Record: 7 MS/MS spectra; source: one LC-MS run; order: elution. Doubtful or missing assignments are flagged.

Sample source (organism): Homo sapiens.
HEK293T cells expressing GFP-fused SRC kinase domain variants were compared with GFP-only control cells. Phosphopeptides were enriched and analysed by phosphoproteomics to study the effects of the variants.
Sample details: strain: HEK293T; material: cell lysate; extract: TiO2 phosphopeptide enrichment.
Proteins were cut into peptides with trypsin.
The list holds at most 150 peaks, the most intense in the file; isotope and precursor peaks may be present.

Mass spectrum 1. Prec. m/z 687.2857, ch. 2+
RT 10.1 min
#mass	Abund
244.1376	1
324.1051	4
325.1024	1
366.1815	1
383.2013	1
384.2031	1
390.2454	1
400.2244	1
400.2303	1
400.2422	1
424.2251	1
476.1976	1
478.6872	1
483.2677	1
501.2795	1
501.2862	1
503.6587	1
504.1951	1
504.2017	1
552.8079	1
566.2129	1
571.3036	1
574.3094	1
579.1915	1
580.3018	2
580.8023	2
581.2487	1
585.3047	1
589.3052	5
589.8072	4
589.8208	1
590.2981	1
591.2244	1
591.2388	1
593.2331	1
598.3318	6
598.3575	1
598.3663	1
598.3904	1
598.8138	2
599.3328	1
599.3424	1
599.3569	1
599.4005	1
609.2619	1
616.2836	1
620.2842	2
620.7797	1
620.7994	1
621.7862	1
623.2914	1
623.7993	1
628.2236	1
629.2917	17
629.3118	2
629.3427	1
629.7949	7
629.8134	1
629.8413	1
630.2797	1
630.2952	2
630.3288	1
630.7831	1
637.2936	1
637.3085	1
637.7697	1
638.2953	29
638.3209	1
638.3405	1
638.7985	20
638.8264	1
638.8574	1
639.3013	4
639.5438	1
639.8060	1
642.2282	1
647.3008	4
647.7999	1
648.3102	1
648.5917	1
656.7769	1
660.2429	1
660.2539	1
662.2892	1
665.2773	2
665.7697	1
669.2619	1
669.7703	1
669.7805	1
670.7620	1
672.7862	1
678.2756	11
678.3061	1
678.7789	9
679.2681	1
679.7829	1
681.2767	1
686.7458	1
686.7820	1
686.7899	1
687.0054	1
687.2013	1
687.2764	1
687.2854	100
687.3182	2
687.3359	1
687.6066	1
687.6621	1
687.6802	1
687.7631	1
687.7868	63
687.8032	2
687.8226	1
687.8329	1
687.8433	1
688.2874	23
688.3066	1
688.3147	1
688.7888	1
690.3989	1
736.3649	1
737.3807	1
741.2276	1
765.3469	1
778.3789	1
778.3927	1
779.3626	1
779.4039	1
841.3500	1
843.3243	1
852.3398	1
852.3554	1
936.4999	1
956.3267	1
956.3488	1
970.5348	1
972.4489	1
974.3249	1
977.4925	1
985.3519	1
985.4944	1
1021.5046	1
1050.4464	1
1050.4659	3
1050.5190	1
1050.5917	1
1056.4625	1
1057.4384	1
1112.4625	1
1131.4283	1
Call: RS[Phospho]PTSS[Phospho]PTPQR
Confidence in the match: moderate
Close rivals: RS[Phospho]PTS[Phospho]SPTPQR, very low
Source protein: Dynamin-1 (DNM1, Q05193); Residues: 773-783; Taxon: Homo sapiens
Ion assignments (first sequence): 687.2854 p²⁺, 638.2953 p-H3PO4²⁺, 638.7985 p-H3PO4²⁺ 13C, 678.2756 p-H2O²⁺, 678.7789 p-H2O²⁺ 13C, 598.3318 y(5), 639.3013 p-H3PO4²⁺ 13C2, 324.1051 b(2), 1050.4659 y(9), 956.3267 b(8)-H2O, 852.3554 y(7), 483.2677 y(4)-H2O, 639.8060 p-H3PO4²⁺ 13C3, 504.1951 b(4)-H2O, 400.2303 y(3), 383.2013 y(3)-NH3, 974.3249 b(8), 591.2244 b(5)-H2O, 424.2251 b(4)-H3PO4, 501.2795 y(4)

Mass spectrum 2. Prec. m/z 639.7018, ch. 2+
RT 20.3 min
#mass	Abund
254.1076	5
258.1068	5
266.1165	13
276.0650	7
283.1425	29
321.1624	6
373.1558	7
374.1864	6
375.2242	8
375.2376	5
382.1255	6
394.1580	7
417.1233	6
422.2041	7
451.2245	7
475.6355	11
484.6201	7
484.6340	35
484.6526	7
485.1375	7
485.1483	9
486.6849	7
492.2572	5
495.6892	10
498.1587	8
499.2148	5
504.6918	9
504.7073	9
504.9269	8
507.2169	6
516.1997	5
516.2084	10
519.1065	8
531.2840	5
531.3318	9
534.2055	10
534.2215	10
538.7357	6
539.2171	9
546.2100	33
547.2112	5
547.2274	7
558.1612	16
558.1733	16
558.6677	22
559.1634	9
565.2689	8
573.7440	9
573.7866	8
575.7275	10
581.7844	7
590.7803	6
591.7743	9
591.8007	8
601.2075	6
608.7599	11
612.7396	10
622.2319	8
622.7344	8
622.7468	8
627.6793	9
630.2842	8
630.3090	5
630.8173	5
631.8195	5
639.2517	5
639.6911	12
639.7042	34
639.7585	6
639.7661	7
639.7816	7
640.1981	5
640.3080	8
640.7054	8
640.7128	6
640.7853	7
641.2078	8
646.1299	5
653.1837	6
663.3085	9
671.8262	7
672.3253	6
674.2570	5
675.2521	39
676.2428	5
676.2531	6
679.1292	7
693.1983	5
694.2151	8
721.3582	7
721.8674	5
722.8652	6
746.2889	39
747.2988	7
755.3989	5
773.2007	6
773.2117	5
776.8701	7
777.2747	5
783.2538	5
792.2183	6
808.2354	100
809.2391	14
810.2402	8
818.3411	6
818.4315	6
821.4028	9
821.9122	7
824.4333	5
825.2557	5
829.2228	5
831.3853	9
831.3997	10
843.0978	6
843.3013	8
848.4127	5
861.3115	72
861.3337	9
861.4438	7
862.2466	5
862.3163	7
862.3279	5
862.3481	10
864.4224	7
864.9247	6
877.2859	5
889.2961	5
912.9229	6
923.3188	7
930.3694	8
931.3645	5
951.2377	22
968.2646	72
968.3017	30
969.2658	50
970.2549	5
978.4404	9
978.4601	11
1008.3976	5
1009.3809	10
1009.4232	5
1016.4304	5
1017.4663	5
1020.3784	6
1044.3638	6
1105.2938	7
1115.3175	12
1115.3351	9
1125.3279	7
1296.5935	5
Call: YFC[Carbamidomethyl]DY[Phospho]C[Carbamidomethyl]DR
Confidence in the match: high
Close rivals: none
Modified residues: carbamidomethylation on C3, phosphorylation on Y5 and carbamidomethylation on C6; Formula: C51H68N13O20PS2; Calculated monoisotopic mass: 1277.3883 Da; Bonds covered: 4 of 7; Source protein: Zinc finger matrin-type protein 5 (ZMAT5, Q9UDW3); Residues: 5-12; Taxon: Homo sapiens
Ion assignments: 808.2354 y(5), 968.2646 y(6), 969.2658 y(6) 13C, 484.6340 y(6)²⁺, 639.7042 p²⁺, 283.1425 a(2), 951.2377 y(6)-NH3, 558.1733 y(7)²⁺, 809.2391 y(5) 13C, 475.6355 y(6)-H2O²⁺, 1115.3351 y(7), 810.2402 y(5) 13C2, 679.1292 internal C[Carbamidomethyl]DY[Phospho]C[Carbamidomethyl], 485.1375 y(6)²⁺ 13C, 829.2228 b(5)

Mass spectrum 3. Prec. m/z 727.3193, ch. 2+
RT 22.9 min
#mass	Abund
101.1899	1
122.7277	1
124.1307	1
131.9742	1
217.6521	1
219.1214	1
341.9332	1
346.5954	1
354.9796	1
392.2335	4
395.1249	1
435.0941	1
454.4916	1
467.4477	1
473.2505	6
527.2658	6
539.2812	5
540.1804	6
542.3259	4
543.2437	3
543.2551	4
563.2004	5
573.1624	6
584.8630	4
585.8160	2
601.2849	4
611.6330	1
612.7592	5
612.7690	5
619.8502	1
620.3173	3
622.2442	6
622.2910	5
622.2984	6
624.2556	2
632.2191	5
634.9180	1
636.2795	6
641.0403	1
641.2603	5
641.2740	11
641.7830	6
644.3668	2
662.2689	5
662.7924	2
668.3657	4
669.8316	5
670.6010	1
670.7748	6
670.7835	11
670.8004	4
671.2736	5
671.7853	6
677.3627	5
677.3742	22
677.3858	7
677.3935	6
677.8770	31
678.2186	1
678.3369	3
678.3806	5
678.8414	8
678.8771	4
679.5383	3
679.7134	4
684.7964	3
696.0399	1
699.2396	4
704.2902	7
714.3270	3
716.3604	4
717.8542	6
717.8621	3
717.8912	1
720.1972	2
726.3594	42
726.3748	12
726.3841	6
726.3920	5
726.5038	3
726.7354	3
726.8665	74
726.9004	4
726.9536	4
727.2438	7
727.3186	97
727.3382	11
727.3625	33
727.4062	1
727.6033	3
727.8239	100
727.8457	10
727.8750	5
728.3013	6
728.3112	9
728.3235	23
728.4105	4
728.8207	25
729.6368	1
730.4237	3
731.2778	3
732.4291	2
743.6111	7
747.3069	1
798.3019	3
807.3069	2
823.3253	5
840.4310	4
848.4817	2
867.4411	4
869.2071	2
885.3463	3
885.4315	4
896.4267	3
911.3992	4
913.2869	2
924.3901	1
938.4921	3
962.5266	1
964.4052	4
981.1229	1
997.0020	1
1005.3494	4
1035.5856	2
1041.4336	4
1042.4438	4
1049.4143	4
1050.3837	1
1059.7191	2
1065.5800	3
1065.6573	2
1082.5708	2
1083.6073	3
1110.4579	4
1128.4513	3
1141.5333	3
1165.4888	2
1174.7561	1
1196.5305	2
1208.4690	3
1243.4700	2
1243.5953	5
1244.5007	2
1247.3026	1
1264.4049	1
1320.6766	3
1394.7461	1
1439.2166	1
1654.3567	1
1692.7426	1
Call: LPDSGVY[Phospho]VC[Carbamidomethyl]HAR
Confidence in the match: high
Close rivals: none
Modified residues: phosphorylation on Y7 and carbamidomethylation on C9; Formula: C59H93N18O21PS; Calculated monoisotopic mass: 1452.6221 Da; Bonds covered: 7 of 11; Source protein: Obscurin-like protein 1 (OBSL1, O75147); Residues: 201-212; Taxon: Homo sapiens
Ion assignments: 727.3186 p²⁺, 622.2442 y(10)²⁺, 670.7748 y(11)²⁺, 671.2736 y(11)²⁺ 13C, 662.2689 y(11)-NH3²⁺, 1042.4438 y(8) 13C, 1041.4336 y(8), 911.3992 b(8), 1110.4579 y(9)-H2O, 543.2437 y(4), 885.3463 y(6), 678.3369 p-H3PO4²⁺, 1128.4513 y(9), 1208.4690 b(10), 1243.4700 y(10)

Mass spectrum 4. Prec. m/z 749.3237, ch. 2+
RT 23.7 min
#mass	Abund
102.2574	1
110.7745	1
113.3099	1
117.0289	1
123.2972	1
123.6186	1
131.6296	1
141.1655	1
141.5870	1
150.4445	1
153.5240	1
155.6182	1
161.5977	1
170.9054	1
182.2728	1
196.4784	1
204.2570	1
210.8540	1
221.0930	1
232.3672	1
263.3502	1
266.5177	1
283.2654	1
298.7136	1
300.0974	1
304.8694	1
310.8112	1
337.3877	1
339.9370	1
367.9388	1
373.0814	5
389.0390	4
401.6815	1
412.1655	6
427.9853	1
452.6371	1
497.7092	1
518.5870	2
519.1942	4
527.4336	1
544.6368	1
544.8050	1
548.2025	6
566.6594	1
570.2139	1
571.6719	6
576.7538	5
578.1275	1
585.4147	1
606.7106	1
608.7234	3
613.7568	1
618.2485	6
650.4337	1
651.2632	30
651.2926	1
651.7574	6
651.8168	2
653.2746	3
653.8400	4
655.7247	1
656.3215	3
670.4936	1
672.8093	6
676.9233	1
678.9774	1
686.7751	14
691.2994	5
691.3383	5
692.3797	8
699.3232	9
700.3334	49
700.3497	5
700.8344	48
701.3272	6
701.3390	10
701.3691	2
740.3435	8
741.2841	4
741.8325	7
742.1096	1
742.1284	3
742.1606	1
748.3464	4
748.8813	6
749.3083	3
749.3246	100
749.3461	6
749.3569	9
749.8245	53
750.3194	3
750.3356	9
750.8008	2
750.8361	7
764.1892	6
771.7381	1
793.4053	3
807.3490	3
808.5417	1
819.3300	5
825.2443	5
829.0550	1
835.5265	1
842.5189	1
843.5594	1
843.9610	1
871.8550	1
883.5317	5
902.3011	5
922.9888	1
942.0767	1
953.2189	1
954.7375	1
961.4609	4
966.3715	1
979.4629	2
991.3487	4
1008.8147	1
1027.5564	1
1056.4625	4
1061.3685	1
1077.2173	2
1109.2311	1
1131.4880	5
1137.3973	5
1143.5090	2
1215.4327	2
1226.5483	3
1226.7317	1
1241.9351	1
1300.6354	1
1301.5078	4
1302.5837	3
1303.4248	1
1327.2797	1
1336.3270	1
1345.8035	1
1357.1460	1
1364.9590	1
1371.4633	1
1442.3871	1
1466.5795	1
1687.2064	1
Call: RLIS[Phospho]ENSVY[Phospho]EK
Confidence in the match: high
Close rivals: none
Modified residues: phosphorylation on S4 and phosphorylation on Y9; Formula: C58H98N16O26P2; Calculated monoisotopic mass: 1496.6313 Da; Bonds covered: 3 of 10; Source protein: Chromatin assembly factor 1 subunit A (CHAF1A, Q13111); Residues: 800-810; Taxon: Homo sapiens
Ion assignments: 749.3246 p²⁺, 749.8245 p²⁺ 13C, 700.3334 p-H3PO4²⁺, 700.8344 p-H3PO4²⁺ 13C, 701.3390 p-H3PO4²⁺ 13C2, 618.2485 y(4), 819.3300 y(6), 519.1942 y(3), 961.4609 b(8)-H2O, 750.3194 p²⁺ 13C2, 979.4629 b(8)

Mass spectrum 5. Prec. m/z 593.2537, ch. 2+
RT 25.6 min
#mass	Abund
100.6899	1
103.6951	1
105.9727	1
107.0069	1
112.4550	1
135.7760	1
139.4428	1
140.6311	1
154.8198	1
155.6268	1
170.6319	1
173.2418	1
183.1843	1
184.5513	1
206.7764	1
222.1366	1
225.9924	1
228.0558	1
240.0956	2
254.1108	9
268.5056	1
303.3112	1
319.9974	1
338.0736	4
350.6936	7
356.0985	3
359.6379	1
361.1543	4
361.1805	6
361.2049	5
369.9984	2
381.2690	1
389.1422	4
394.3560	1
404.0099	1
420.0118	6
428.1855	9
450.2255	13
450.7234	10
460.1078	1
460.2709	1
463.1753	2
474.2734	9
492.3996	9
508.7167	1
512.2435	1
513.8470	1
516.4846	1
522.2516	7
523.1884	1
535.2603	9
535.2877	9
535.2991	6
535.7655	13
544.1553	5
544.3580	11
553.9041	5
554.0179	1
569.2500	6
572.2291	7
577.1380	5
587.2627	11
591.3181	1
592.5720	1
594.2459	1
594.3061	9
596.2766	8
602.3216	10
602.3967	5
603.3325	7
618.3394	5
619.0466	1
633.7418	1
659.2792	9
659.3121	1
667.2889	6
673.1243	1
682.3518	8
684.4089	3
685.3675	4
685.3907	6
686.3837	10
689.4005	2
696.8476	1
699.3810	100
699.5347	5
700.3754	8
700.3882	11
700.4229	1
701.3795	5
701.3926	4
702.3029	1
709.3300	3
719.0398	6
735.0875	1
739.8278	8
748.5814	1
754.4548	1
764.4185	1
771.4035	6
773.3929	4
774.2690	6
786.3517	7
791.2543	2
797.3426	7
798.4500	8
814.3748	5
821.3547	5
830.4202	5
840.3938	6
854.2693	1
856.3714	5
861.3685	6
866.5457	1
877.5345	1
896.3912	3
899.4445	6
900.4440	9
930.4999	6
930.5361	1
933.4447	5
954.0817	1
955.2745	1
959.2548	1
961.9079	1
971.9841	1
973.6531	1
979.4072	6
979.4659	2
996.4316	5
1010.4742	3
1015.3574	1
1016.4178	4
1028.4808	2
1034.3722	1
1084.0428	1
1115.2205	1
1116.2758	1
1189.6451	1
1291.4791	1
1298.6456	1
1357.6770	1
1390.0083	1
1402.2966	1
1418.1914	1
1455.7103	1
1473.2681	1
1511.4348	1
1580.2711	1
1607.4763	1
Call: STS[Phospho]MPQLGER
Confidence in the match: very high
Close rivals: none
Modified residues: phosphorylation on S3; Formula: C44H77N14O20PS; Calculated monoisotopic mass: 1184.4897 Da; Bonds covered: 5 of 9; Source protein: Phosphatidylcholine transfer protein (PCTP, Q9UKL6); Residues: 137-146; Taxon: Homo sapiens
Ion assignments: 699.3810 y(6), 450.2255 y(8)-H3PO4²⁺, 700.3882 y(6) 13C, 450.7234 y(8)-H3PO4²⁺ 13C, 602.3216 y(5), 474.2734 y(4), 682.3518 y(6)-NH3, 361.1805 y(3), 899.4445 y(8)-H3PO4, 979.4072 y(8)-H2O, 830.4202 y(7), 338.0736 b(3)-H2O, 701.3926 y(6) 13C2, 389.1422 b(4)-H3PO4

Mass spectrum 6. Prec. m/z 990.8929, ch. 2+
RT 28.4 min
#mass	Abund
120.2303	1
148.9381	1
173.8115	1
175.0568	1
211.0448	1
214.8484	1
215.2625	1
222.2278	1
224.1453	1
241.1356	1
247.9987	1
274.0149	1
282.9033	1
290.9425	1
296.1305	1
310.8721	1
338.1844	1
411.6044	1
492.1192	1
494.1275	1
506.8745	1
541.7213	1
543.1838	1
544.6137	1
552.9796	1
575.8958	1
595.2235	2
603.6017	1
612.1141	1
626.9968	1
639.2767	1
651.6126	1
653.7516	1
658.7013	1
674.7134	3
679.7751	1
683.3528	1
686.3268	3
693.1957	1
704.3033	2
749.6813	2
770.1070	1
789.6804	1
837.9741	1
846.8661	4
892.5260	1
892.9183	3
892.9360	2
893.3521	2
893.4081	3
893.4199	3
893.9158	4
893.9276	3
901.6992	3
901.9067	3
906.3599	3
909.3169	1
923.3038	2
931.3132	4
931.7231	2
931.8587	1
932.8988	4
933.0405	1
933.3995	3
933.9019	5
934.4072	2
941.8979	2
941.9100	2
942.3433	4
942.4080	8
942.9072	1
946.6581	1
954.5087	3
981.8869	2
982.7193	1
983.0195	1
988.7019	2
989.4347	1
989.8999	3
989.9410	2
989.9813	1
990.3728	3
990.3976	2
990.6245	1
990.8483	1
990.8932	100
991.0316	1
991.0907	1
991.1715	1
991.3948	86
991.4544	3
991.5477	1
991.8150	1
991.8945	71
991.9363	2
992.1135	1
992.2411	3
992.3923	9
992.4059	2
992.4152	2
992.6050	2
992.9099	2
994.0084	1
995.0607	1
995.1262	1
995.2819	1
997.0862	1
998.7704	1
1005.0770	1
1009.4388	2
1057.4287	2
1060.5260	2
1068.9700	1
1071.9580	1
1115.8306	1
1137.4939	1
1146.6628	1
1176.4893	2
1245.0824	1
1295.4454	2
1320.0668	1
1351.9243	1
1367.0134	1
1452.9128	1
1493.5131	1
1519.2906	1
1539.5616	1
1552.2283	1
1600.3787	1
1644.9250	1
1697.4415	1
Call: RTS[Phospho]S[Phospho]TLDSEGTFNSYR
Confidence in the match: very low
Close rivals: RTS[Phospho]ST[Phospho]LDSEGTFNSYR, very low; RTSS[Phospho]T[Phospho]LDSEGTFNSYR, very low; RT[Phospho]SS[Phospho]TLDSEGTFNSYR, very low
Ion assignments (first sequence): 990.8932 p²⁺, 686.3268 y(5), 595.2235 b(5)-H3PO4, 1295.4454 b(11), 941.8979 p-H3PO4²⁺, 981.8869 p-H2O²⁺, 693.1957 b(5), 1539.5616 b(13)-NH3, 338.1844 y(2)

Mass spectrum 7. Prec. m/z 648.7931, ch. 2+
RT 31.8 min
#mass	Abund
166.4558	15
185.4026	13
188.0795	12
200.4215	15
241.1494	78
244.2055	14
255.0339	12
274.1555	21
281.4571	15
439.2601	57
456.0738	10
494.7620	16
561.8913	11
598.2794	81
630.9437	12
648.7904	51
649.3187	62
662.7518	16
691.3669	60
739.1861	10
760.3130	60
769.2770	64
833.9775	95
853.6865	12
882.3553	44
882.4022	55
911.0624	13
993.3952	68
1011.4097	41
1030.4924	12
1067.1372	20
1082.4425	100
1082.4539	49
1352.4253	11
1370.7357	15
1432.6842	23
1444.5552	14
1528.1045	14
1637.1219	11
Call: TLAELYTY[Phospho]DK
Confidence in the match: moderate
Close rivals: TLAELY[Phospho]TYDK, very low
Source protein: Vacuolar protein sorting-associated protein 41 homolog (VPS41, P49754); Residues: 513-522; Taxon: Homo sapiens
Ion assignments (first sequence): 1082.4425 y(8), 598.2794 y(9)²⁺, 993.3952 y(7)-H2O, 769.2770 y(5), 691.3669 b(6), 648.7904 p²⁺, 882.3553 y(6), 1011.4097 y(7)